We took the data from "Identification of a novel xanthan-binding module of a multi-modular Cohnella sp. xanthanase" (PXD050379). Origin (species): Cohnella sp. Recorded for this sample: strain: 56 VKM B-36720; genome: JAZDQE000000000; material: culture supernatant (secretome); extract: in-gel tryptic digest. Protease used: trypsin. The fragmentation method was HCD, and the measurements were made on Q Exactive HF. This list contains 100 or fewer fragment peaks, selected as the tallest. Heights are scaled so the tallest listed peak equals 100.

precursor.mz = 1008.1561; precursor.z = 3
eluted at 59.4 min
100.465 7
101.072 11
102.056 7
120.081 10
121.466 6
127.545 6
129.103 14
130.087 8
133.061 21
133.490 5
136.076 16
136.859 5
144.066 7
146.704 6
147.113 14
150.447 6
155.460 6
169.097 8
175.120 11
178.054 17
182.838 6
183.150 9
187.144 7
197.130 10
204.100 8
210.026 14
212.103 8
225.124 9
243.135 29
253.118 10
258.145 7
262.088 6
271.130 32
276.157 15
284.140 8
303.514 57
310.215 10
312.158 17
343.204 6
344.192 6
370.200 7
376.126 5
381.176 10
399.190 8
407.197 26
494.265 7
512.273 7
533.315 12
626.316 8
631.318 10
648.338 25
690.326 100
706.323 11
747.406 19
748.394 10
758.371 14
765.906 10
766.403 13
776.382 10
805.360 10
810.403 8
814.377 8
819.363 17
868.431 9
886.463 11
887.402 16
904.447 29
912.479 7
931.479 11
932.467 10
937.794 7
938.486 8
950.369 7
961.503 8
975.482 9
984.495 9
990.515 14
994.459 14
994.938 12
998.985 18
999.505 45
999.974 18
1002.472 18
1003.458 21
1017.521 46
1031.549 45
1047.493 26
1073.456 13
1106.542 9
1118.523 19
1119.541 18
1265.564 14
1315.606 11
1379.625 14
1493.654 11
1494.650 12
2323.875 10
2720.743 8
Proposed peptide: [+42.0106]-DIVDKYQIPIDSINTM[+15.9949]ADLEPWMEK (fairly confident)
PTMs: acetylation on the N-terminus and oxidation on M16 | Chemical formula: C134H208N30O45S2 | Protein: ABC transporter substrate-binding protein (KB449_19570, A0ABT6TMN1) | Protein positions: 198-222 | Residues the ladder does not order: D1-I2, D4-Y6, P9-T15, P21-W22
Assigned peaks: {"101.072": "imm. Q", "102.056": "imm. E", "129.103": "y1-18", "130.087": "y1-17", "136.076": "imm. Y", "147.113": "y1", "204.100": "y3(2+)", "243.135": "a2", "253.118": "b2-18", "258.145": "y2-18", "271.130": "b2", "276.157": "y2", "284.140": "int. PW", "370.200": "b3", "407.197": "y3", "690.326": "y5", "748.394": "a6", "758.371": "b6-18", "776.382": "b6", "819.363": "y6", "887.402": "b7-17", "904.447": "b7", "932.467": "y7", "994.459": "y17-18(2+)", "994.938": "y17-17(2+)", "999.505": "b8-18", "1002.472": "p-17(3+)", "1003.458": "y17(2+)", "1017.521": "b8", "1047.493": "y8", "1118.523": "y9", "1265.564": "y10"}